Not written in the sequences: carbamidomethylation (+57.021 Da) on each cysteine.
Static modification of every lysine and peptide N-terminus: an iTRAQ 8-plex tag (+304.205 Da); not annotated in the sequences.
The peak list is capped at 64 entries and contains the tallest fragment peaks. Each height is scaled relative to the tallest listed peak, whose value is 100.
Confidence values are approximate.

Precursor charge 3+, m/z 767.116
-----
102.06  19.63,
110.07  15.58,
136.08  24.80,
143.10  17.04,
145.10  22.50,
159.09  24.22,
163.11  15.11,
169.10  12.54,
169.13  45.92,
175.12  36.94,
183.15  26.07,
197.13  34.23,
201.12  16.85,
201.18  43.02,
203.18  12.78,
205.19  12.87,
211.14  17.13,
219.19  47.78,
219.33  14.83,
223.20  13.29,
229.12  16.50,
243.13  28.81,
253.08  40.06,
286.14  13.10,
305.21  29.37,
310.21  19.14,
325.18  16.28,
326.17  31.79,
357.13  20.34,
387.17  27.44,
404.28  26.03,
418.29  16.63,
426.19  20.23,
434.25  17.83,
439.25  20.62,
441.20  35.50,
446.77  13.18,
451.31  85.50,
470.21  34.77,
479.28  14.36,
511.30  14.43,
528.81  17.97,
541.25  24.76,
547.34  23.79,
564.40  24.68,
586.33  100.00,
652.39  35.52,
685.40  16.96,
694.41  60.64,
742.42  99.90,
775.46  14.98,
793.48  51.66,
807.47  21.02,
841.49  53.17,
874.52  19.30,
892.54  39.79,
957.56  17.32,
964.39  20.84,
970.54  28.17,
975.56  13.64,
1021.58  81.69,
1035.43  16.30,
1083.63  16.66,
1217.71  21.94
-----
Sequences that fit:
1. VLEEVTVEGVVNYIK (99%)
Modifications: only the fixed ones; Chemical formula: C91[13C]14H175N23[15N]2O31; Theoretical neutral mass: 2298.3296 Da; Backbone bonds with an ion: 7 of 14; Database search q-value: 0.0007
Annotation:
y(1)+	451.31
y(2)+	564.40
y(4)+	841.49
b(1)+	404.28
b(4)+	775.46
b(5)+	874.52
b(6)+	975.56
b(6)-H2O+	957.56
imm. E	102.06
imm. Y	136.08
cleaved tag	305.21

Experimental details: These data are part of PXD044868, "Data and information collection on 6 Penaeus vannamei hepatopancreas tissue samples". The sample is from Penaeus vannamei. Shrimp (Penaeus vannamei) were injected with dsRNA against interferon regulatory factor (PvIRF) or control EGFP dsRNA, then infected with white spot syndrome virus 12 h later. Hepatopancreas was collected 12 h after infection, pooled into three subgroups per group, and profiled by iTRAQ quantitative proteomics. Conditions of this sample: material: hepatopancreas; treatment: white spot syndrome virus infection; time: 12 h post infection. The digestion used trypsin. Instrument = Q Exactive HF.